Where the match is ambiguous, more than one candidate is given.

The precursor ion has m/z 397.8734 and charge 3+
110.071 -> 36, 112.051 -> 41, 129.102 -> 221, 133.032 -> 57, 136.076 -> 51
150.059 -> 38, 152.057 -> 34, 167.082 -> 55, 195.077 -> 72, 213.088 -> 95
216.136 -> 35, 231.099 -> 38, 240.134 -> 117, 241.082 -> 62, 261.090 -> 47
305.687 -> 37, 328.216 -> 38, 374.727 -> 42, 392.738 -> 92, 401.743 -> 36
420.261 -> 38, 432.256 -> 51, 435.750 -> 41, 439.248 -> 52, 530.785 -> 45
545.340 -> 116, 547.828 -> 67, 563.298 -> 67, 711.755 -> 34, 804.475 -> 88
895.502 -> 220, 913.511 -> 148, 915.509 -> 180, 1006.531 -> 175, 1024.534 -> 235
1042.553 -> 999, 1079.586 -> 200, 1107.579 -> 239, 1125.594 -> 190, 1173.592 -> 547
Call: EEEKLRKEM, probability 0.98
Modifications: none
Theoretical neutral mass: 1190.5965 Da
Mass error: +1.5 ppm
Intensity explained: 43%
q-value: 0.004
Protein's organism: Homo sapiens
Measured neutral mass: 1190.598 Da
Order taken from the database: K4-L5, R6-K7
Matched peaks:
mz,ion
150.059,y(1)
231.099,a(2)
241.082,b(2)-H2O
261.090,y(2)-H2O
563.298,y(4)
804.475,y(6)
895.502,b(7)-H2O
913.511,b(7)
915.509,y(7)-H2O
1024.534,b(8)-H2O
1042.553,b(8)

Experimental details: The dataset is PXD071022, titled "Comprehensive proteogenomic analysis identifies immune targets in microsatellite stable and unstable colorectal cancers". organism=Homo sapiens. Recorded for this sample: material: primary tumor tissue (large intestine); clinical group: colorectal adenocarcinoma; extract: HLA class I peptides (W6/32 immunoprecipitation). Protease: none. Acquired on Orbitrap Ascend.